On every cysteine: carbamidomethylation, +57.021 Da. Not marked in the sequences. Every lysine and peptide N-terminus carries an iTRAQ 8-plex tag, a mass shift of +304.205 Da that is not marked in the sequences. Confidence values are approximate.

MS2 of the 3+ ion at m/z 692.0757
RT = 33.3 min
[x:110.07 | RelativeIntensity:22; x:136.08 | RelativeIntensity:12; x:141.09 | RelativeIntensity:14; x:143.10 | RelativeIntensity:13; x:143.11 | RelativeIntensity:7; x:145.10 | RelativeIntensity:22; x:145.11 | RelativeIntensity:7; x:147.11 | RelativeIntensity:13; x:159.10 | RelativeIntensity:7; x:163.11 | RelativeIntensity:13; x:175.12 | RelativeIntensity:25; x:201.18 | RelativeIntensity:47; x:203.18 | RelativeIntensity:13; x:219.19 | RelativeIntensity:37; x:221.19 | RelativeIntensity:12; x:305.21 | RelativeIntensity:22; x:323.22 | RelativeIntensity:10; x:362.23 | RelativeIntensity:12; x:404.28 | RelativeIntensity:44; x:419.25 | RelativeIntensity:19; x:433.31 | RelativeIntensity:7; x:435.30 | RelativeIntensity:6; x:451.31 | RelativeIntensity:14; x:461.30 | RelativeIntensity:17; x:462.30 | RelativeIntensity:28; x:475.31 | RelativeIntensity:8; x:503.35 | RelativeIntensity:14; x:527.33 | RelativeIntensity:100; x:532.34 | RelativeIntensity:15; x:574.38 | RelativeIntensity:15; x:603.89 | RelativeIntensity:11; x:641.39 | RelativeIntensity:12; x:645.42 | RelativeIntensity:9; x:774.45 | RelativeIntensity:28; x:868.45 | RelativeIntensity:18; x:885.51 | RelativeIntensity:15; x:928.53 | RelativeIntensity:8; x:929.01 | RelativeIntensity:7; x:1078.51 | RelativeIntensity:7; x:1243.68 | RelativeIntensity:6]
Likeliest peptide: NLIEKPEDPAIAR (very strong, 99%)
Modifications: only the fixed ones
Theoretical neutral mass: 2073.2044 Da
Share of listed intensity explained: 31%
Bonds covered: 6 of 12
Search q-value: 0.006
Source protein: Vacuolar-H-ATPase H (C7M84_003171, A0A3R7MBC1)
Precursor neutral mass: 2073.205 Da
Stretches of unproven order: E4-K5, P6-D8, P9-A12
Assignments:
* 527.33 = y5
* 774.45 = b8(2+)
* 175.12 = y1
* 419.25 = b1
* 868.45 = y8
* 532.34 = b2
* 603.89 = b5(2+)
* 645.42 = b3

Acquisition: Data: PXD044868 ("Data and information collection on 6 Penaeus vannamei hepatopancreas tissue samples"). Organism of origin: Penaeus vannamei. Experimental condition: material: hepatopancreas; treatment: white spot syndrome virus infection; time: 12 h post infection. Protease for the digest: trypsin. The peptides were measured on Q Exactive HF.